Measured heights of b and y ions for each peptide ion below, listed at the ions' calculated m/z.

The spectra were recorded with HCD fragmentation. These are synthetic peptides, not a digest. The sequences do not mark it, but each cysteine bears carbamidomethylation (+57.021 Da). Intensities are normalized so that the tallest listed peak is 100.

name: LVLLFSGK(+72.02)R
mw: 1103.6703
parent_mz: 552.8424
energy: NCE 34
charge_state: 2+
x: [175.12, 213.16, 326.24, 333.68, 375.24, 390.22, 432.26, 439.33, 519.29, 666.36, 779.44, 892.53, 991.59]
height: [10, 67, 26, 2, 1, 1, 10, 1, 35, 100, 64, 86, 8]
label: ["y1", "b2", "b3", "y5(2+)", "y2", "y6(2+)", "y3", "b4", "y4", "y5", "y6", "y7", "y8"]

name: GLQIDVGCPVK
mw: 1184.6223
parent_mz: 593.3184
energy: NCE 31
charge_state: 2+
x: [147.11, 171.11, 246.18, 299.17, 343.23, 387.69, 412.26, 503.26, 527.28, 560.29, 659.35, 683.37, 774.38, 843.40, 887.47, 1015.52, 1039.52]
height: [34, 69, 2, 86, 77, 2, 7, 16, 8, 63, 39, 1, 100, 1, 67, 19, 1]
label: ["y1", "b2", "y2", "b3", "y3", "y7(2+)", "b4", "y4", "b5", "y5", "y6", "b7", "y7", "b8", "y8", "y9", "b10"]

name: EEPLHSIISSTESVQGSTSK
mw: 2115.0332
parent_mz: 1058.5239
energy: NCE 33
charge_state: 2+
x: [147.11, 234.14, 259.09, 335.19, 356.15, 422.22, 469.23, 479.25, 606.29, 607.30, 693.32, 706.37, 793.41, 806.40, 824.41, 919.49, 922.45, 929.48, 1023.50, 1110.53, 1197.56, 1310.64, 1423.73, 1510.76, 1647.82]
height: [9, 21, 37, 24, 18, 15, 6, 68, 37, 57, 39, 13, 36, 21, 45, 27, 18, 43, 29, 34, 100, 85, 30, 81, 11]
label: ["y1", "y2", "b2", "y3", "b3", "y4", "b4", "y5", "b5", "y6", "b6", "y7", "y8", "b7", "y16(2+)", "b8", "y9", "y18(2+)", "y10", "y11", "y12", "y13", "y14", "y15", "y16"]

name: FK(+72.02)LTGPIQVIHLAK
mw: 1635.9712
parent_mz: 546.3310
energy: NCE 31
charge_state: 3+
x: [147.11, 166.12, 218.15, 231.14, 234.65, 291.19, 310.18, 331.23, 348.19, 358.70, 404.76, 461.28, 468.29, 479.27, 509.82, 538.33, 562.32, 581.38, 585.35, 588.86, 619.34, 680.45, 710.42, 716.40, 808.50, 829.48, 921.59, 957.54, 1018.64, 1056.61, 1075.66, 1176.71]
height: [37, 1, 20, 1, 5, 3, 2, 26, 69, 6, 4, 27, 42, 4, 28, 12, 3, 35, 2, 14, 100, 59, 1, 19, 41, 9, 9, 4, 5, 1, 6, 3]
label: ["y1", "y3(2+)", "y2", "b3(2+)", "y4(2+)", "y5(2+)", "b5(2+)", "y3", "b2", "b6(2+)", "y7(2+)", "b3", "y4", "b8(2+)", "y9(2+)", "y10(2+)", "b4", "y5", "b10(2+)", "y11(2+)", "b5", "y6", "b12(2+)", "b6", "y7", "b7", "y8", "b8", "y9", "b9", "y10", "y11"]

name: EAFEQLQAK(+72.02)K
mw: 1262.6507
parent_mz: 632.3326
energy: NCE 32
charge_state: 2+
x: [147.11, 201.09, 347.23, 348.16, 394.24, 418.27, 458.76, 532.29, 546.32, 605.26, 659.41, 718.34, 787.47, 846.40, 916.51, 1063.58, 1117.55, 1134.62]
height: [38, 22, 100, 4, 1, 25, 1, 5, 17, 1, 28, 1, 12, 2, 12, 11, 1, 2]
label: ["y1", "b2", "y2", "b3", "y6(2+)", "y3", "y7(2+)", "y8(2+)", "y4", "b5", "y5", "b6", "y6", "b7", "y7", "y8", "b9", "y9"]

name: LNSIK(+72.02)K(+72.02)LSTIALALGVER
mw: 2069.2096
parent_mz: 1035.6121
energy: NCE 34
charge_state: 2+
x: [175.12, 228.13, 304.16, 315.17, 403.23, 428.25, 460.25, 573.34, 628.37, 644.37, 757.46, 828.48, 828.49, 941.57, 941.58, 1042.63, 1129.65, 1129.66, 1242.73, 1242.74, 1442.86, 1642.97, 1756.06, 1843.09]
height: [19, 19, 5, 31, 3, 9, 20, 14, 6, 24, 14, 45, 45, 23, 23, 27, 100, 100, 86, 86, 62, 34, 3, 3]
label: ["y1", "b2", "y2", "b3", "y3", "b4", "y4", "y5", "b5", "y6", "y7", "b6", "y8", "b7", "y9", "y10", "b9", "y11", "b10", "y12", "y13", "y14", "y15", "y16"]

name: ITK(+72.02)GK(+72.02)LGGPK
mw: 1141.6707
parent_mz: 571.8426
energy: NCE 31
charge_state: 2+
x: [147.11, 215.14, 244.17, 301.19, 336.21, 358.21, 464.78, 471.29, 498.79, 515.30, 671.41, 672.39, 728.43, 928.55, 996.57, 1029.59]
height: [26, 31, 16, 8, 2, 26, 56, 15, 1, 54, 6, 7, 100, 75, 1, 23]
label: ["y1", "b2", "y2", "y3", "y6(2+)", "y4", "y8(2+)", "y5", "b9(2+)", "y9(2+)", "y6", "b5", "y7", "y8", "b9", "y9"]

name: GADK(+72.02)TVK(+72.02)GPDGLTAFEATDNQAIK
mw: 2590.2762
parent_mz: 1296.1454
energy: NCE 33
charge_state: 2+
x: [129.07, 147.11, 244.09, 260.20, 331.23, 444.21, 459.29, 545.26, 573.34, 644.32, 688.36, 728.37, 789.41, 844.44, 860.45, 901.46, 989.49, 1136.56, 1207.60, 1308.64, 1421.73, 1478.75, 1690.83, 1731.84, 1747.85, 1947.97]
height: [13, 31, 25, 12, 37, 97, 22, 88, 99, 68, 48, 20, 81, 39, 100, 23, 65, 78, 67, 83, 12, 49, 34, 39, 100, 20]
label: ["b2", "y1", "b3", "y2", "y3", "b4", "y4", "b5", "y5", "b6", "y6", "b14(2+)", "y7", "b7", "y8", "b8", "y9", "y10", "y11", "y12", "y13", "y14", "y16", "b16", "y17", "y18"]

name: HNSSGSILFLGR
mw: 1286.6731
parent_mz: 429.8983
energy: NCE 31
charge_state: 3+
x: [175.12, 213.59, 232.14, 242.10, 246.65, 252.11, 285.62, 303.19, 339.14, 342.16, 345.22, 398.70, 426.17, 472.24, 483.19, 492.29, 557.29, 570.23, 605.38, 683.31, 718.46, 796.39, 943.46]
height: [14, 1, 17, 1, 3, 10, 2, 3, 2, 2, 41, 1, 3, 1, 7, 100, 1, 31, 44, 32, 3, 6, 2]
label: ["y1", "b4(2+)", "y2", "b5(2+)", "y4(2+)", "b2", "b6(2+)", "y5(2+)", "b3", "b7(2+)", "y3", "b8(2+)", "b4", "b9(2+)", "b5", "y4", "b11(2+)", "b6", "y5", "b7", "y6", "b8", "b9"]

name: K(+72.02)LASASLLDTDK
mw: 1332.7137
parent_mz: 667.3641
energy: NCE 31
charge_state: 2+
x: [147.11, 262.14, 314.21, 363.19, 385.24, 472.28, 475.25, 478.21, 543.31, 591.30, 630.35, 704.38, 743.43, 791.41, 862.45, 949.48, 1020.52, 1133.60, 1187.62]
height: [11, 9, 47, 14, 43, 8, 1, 22, 7, 16, 1, 6, 2, 19, 15, 35, 100, 14, 1]
label: ["y1", "y2", "b2", "y3", "b3", "b4", "y9(2+)", "y4", "b5", "y5", "b6", "y6", "b7", "y7", "y8", "y9", "y10", "y11", "b11"]

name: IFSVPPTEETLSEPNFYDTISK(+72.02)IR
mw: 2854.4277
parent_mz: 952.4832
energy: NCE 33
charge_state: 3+
x: [175.12, 261.16, 288.20, 348.19, 488.32, 575.35, 789.48, 904.51, 1067.57, 1205.09, 1214.63, 1214.64, 1425.74]
height: [100, 31, 41, 29, 20, 28, 45, 54, 53, 27, 24, 24, 67]
label: ["y1", "b2", "y2", "b3", "y3", "y4", "y6", "y7", "y8", "y20(2+)", "b11", "y9", "y11"]

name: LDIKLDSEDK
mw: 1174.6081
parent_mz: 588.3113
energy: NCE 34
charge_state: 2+
x: [147.11, 229.12, 262.14, 342.20, 391.18, 417.71, 470.30, 474.26, 478.21, 531.77, 583.38, 593.24, 698.41, 706.33, 785.44, 834.42, 914.48, 947.50, 1029.51, 1062.53]
height: [27, 29, 36, 5, 2, 21, 9, 39, 28, 19, 7, 33, 6, 100, 2, 61, 4, 20, 5, 18]
label: ["y1", "b2", "y2", "b3", "y3", "y7(2+)", "b4", "y8(2+)", "y4", "y9(2+)", "b5", "y5", "b6", "y6", "b7", "y7", "b8", "y8", "b9", "y9"]

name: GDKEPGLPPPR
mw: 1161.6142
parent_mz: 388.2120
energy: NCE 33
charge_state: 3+
x: [173.06, 175.12, 185.12, 233.64, 272.17, 301.15, 369.22, 430.19, 466.28, 584.27, 697.35]
height: [9, 80, 7, 39, 23, 4, 70, 14, 100, 19, 4]
label: ["b2", "y1", "y3(2+)", "y4(2+)", "y2", "b3", "y3", "b4", "y4", "b6", "b7"]

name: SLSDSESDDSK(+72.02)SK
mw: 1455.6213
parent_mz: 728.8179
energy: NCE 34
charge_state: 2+
x: [147.11, 201.12, 234.14, 288.16, 403.18, 434.26, 521.29, 636.32, 751.35, 838.38, 967.42, 1054.45, 1169.48, 1256.51]
height: [6, 55, 13, 14, 5, 20, 27, 20, 17, 77, 36, 56, 37, 100]
label: ["y1", "b2", "y2", "b3", "b4", "y3", "y4", "y5", "y6", "y7", "y8", "y9", "y10", "y11"]